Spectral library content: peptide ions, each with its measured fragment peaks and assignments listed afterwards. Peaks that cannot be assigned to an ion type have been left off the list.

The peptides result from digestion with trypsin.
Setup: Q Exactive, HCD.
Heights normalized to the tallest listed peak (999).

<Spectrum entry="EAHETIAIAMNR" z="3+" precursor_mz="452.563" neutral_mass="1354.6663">
<productMz>157.13 158.09 175.12 185.13 197.13 209.10 215.14 267.11 272.14 289.16 294.15 302.66 320.14 338.15 403.17 420.20 449.18 467.19 474.21 491.24 550.23 568.24 587.30 604.32 653.33 675.36 681.32 734.35 752.36</productMz>
<relInt>197 117 475 68 65 46 70 78 175 123 50 215 100 158 72 397 71 124 59 999 241 208 46 832 51 124 107 73 134</relInt>
<label>"internal IA-28" "y1-17" "y1" "internal IA" "internal TI-18" "internal AH" "internal TI" "internal HE" "y2-17" "y2" "y5-17(2+)" "y5(2+)" "b3-18" "b3" "y3-17" "y3" "b4-18" "b4" "y4-17" "y4" "b5-18" "b5" "y5-17" "y5" "a6" "y6" "b6" "b7-18" "b7"</label>
</Spectrum>
Chance of being right: 99%

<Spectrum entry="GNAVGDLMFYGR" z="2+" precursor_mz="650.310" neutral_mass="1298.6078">
<productMz>120.08 136.08 143.12 155.05 158.09 171.11 172.07 175.12 186.09 215.11 225.10 226.08 232.14 243.11 286.14 325.15 378.18 395.20 542.27 673.31 786.40 901.42 958.44 1057.51</productMz>
<relInt>223 273 166 238 85 63 999 137 61 89 64 77 112 737 83 48 69 127 263 233 456 163 994 255</relInt>
<label>"immonium F" "immonium Y" "internal AV-28" "b2-17" "y1-17" "internal AV" "b2" "y1" "internal NA" "a3" "b3-18" "b3-17" "y2" "b3" "internal GDL" "b4-17" "y3-17" "y3" "y4" "y5" "y6" "y7" "y8" "y9"</label>
</Spectrum>
Chance of being right: 99%